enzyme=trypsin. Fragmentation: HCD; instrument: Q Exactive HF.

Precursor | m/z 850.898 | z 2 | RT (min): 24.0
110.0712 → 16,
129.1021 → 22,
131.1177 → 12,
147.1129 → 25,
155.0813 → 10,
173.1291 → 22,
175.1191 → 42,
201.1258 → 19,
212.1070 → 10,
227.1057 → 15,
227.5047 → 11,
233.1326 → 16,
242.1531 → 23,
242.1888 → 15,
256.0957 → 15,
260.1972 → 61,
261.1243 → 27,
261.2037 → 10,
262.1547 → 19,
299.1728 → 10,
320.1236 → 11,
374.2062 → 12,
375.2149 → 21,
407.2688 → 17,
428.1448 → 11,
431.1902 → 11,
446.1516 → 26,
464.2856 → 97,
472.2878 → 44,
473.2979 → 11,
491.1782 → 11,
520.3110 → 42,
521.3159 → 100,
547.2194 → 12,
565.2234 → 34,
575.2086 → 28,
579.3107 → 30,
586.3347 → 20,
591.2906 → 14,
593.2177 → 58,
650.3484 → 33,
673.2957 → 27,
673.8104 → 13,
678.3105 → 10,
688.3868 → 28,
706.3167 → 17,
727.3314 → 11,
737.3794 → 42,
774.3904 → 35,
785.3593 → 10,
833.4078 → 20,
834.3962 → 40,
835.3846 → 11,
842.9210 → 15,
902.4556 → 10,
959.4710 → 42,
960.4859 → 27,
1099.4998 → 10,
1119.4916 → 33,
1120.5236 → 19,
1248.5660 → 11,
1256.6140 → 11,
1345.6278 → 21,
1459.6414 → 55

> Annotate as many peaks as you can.
* 175.1191 = y(1) +R
* 262.1547 = y(2) +S
* 472.2878 = y(4) +PI
* 586.3347 = y(5) +N
* 774.3904 = y(7) +GM
* 902.4556 = y(8) +Q
* 959.4710 = y(9) +G
* 1119.4916 = y(10) +C[Carbamidomethyl]
* 1248.5660 = y(11) +E
* 673.2957 = y(12)²⁺ +P
* 1459.6414 = y(14) +GG
* 242.1531 = b(2) +LQ
* 299.1728 = b(3) +G
* 785.3593 = y(15)-H2O²⁺

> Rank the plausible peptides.
LQGGPEC[Carbamidomethyl]GQGMNPISR (confidence 99%)

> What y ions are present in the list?
y1, y2, y4, y5, y7, y8, y9, y10, y11, y12 and y14.

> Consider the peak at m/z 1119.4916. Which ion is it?
Peak m/z 1119.4916 -> y(10): the last 10 residues (CGQGMNPISR), charge 1+.

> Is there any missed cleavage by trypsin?
No.

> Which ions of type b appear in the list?
b2 and b3.